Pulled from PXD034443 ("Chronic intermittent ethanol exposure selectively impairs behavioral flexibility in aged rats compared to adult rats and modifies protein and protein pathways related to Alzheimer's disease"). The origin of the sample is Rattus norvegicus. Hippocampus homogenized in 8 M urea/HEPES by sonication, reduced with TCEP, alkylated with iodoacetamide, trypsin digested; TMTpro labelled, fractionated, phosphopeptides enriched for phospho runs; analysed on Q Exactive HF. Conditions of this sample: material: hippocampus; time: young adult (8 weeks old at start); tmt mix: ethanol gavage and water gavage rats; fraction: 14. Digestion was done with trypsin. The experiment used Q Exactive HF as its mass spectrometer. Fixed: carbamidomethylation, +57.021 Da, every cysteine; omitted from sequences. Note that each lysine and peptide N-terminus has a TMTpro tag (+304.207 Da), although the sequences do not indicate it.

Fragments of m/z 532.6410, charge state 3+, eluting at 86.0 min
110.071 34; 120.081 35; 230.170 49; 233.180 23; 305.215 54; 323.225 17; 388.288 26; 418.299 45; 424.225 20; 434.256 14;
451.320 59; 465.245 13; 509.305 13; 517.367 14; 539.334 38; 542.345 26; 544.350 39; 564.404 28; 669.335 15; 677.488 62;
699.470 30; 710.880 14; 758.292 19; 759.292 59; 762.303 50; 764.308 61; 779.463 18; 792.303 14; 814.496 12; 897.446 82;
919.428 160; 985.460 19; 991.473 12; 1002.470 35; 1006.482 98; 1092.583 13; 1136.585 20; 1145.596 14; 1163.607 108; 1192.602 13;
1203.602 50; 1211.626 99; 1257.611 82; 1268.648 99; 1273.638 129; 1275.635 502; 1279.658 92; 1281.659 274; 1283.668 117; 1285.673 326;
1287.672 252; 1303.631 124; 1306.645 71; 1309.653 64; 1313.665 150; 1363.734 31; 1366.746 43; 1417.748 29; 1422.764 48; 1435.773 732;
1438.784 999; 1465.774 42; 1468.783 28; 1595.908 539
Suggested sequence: GFCIDILK and a sodium ion in place of a proton (+21.982 Da), position not fixed by the fragments [weak]
Observed mass: 1594.901 Da
Annotation: [(120.081, "immonium F"), (305.215, "intact tag"), (451.320, "y(1)"), (509.305, "b(2)"), (564.404, "y(2)"), (669.335, "b(3)"), (677.488, "y(3)"), (814.496, "y(4)"), (919.428, "b(5)"), (1145.596, "b(7)"), (1595.908, "prec")]